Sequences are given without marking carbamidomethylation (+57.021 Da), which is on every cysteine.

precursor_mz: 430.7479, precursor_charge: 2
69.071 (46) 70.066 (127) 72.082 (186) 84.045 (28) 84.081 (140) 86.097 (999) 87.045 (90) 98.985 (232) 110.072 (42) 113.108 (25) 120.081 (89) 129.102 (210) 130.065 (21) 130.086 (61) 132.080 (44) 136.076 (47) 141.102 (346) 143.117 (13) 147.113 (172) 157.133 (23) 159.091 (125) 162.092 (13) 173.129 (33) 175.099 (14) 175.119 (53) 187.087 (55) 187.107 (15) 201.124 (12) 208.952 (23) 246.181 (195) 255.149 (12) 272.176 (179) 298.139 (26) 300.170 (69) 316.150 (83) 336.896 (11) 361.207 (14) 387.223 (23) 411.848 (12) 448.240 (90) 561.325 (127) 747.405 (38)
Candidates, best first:
1) IWISDVK (99%)
PTMs: none | Chemical formula: C41H65N9O11 | Calculated mass: 859.4804 Da
Interpreted peaks:
- 147.113: y1
- 246.181: y2
- 361.207: y3
- 448.240: y4
- 561.325: y5
- 747.405: y6
- 300.170: b2
- 129.102: y1-H2O
- 130.086: y1-NH3
- 272.176: a2
- 173.129: int(IS-CO)
- 201.124: int(IS)
- 298.139: int(ISD-H2O)
- 316.150: int(ISD)
- 72.082: immonium V
- 84.081: immonium K-NH3
- 86.097: immonium L/I
- 159.091: immonium W

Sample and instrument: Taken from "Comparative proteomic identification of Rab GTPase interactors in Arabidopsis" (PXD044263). Species of origin: Arabidopsis thaliana. Recorded for this sample: strain: Col-0; material: roots; treatment: naphthyl acetic acid; dose: 5 µM; time: 3 days after treatment (17 days growth); medium: 0.3x Murashige and Skoog, 1% sucrose, liquid; extract: anti-GFP co-immunoprecipitation of crosslinked microsomes. Enzymatic digestion was performed using trypsin. Note that the instrument was Q Exactive.